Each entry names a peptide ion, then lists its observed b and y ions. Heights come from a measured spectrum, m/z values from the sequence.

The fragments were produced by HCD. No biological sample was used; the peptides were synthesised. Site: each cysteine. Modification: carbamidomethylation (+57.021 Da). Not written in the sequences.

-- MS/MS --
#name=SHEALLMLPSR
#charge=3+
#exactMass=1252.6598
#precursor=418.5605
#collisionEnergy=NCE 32
895.471[0.18] <b8+>
782.387[8.56] <b7+>
716.412[1.57] <y6+>
651.346[34.99] <b6+>
603.328[22.94] <y5+>
538.262[40.45] <b5+>
472.288[28.12] <y4+>
425.178[27.66] <b4+>
359.204[100.00] <y3+>
354.141[12.96] <b3+>
326.177[0.22] <b6++>
302.168[0.23] <y5++>
262.151[8.50] <y2+>
236.648[1.51] <y4++>
225.098[10.66] <b2+>
180.106[11.71] <y3++>
175.119[18.84] <y1+>

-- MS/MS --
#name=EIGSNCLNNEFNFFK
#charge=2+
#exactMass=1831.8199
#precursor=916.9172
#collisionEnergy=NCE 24
1686.722[2.49] <b14+>
1590.701[35.25] <y13+>
1539.653[5.10] <b13+>
1533.679[9.81] <y12+>
1446.647[26.95] <y11+>
1392.585[3.88] <b12+>
1332.604[50.68] <y10+>
1278.542[2.76] <b11+>
1172.573[56.35] <y9+>
1131.474[4.64] <b10+>
1059.489[100.00] <y8+>
1002.431[1.70] <b9+>
945.446[46.92] <y7+>
888.388[4.46] <b8+>
852.396[12.93] <y14++>
831.404[25.56] <y6+>
795.854[53.47] <y13++>
774.345[6.76] <b7+>
767.343[9.82] <y12++>
723.827[18.20] <y11++>
702.361[39.40] <y5+>
666.806[11.14] <y10++>
661.261[7.35] <b6+>
555.293[41.36] <y4+>
501.230[8.53] <b5+>
441.250[36.35] <y3+>
387.187[3.37] <b4+>
300.155[3.91] <b3+>
294.181[50.44] <y2+>
243.134[13.26] <b2+>
147.113[22.29] <y1+>

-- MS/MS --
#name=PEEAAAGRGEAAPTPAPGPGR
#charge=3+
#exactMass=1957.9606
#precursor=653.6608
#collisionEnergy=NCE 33
1308.618[6.98] <b14+>
1177.596[3.06] <y13+>
1110.517[34.40] <b12+>
1039.480[7.24] <b11+>
991.532[3.66] <y11+>
968.443[3.92] <b10+>
931.461[58.15] <y20++>
920.495[3.76] <y10+>
866.940[100.00] <y19++>
849.458[37.11] <y9+>
802.419[52.34] <y18++>
782.379[1.92] <b8+>
766.900[35.18] <y17++>
752.405[12.84] <y8+>
738.857[1.57] <b16++>
731.381[23.68] <y16++>
695.863[13.00] <y15++>
667.352[1.94] <y14++>
654.813[9.74] <b14++>
651.357[90.97] <y7+>
604.289[7.02] <b13++>
569.257[2.26] <b6+>
555.762[19.24] <b12++>
554.305[10.49] <y6+>
520.244[20.81] <b11++>
498.219[4.32] <b5+>
484.725[11.61] <b10++>
483.267[59.77] <y5+>
427.182[12.30] <b4+>
425.233[6.92] <y9++>
391.693[1.49] <b8++>
386.215[4.33] <y4+>
376.706[2.53] <y8++>
356.145[26.86] <b3+>
329.193[3.71] <y3+>
326.182[26.29] <y7++>
277.656[1.74] <y6++>
242.137[18.15] <y5++>
227.103[54.05] <b2+>
175.119[2.77] <y1+>

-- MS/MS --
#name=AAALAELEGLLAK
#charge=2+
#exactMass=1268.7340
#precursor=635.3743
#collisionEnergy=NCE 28
1127.667[11.50] <y11+>
1056.630[20.61] <y10+>
1052.599[1.19] <b11+>
943.546[100.00] <y9+>
939.515[2.90] <b10+>
872.509[59.03] <y8+>
826.430[3.72] <b9+>
769.409[2.93] <b8+>
743.466[31.25] <y7+>
640.366[5.45] <b7+>
630.382[28.00] <y6+>
599.856[1.16] <y12++>
564.337[4.35] <y11++>
528.819[6.88] <y10++>
527.282[11.44] <b6+>
501.340[23.55] <y5+>
472.277[2.47] <y9++>
444.318[3.76] <y4+>
436.758[0.88] <y8++>
398.240[16.83] <b5+>
331.234[12.74] <y3+>
327.203[34.74] <b4+>
218.150[11.75] <y2+>
214.119[85.16] <b3+>
147.113[7.71] <y1+>
143.081[26.20] <b2+>

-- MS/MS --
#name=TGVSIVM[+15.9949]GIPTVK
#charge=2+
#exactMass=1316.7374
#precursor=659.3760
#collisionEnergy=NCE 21
1216.697[0.17] <y12+>
1171.639[2.76] <b12+>
1159.676[0.54] <y11+>
1072.571[0.86] <b11+>
1060.607[23.07] <y10+>
973.575[9.02] <y9+>
971.523[1.01] <b10+>
874.470[37.16] <b9+>
860.491[43.75] <y8+>
761.423[24.61] <y7+>
704.365[5.31] <b7+>
614.387[20.10] <y6+>
608.852[1.97] <y12++>
580.341[8.56] <y11++>
557.329[8.03] <b6+>
530.807[13.57] <y10++>
487.291[1.97] <y9++>
458.261[11.14] <b5+>
444.282[100.00] <y4+>
430.749[4.45] <y8++>
381.215[0.30] <y7++>
347.229[2.74] <y3+>
345.177[9.16] <b4+>
258.145[16.42] <b3+>
246.181[2.45] <y2+>
159.076[4.41] <b2+>
147.113[7.40] <y1+>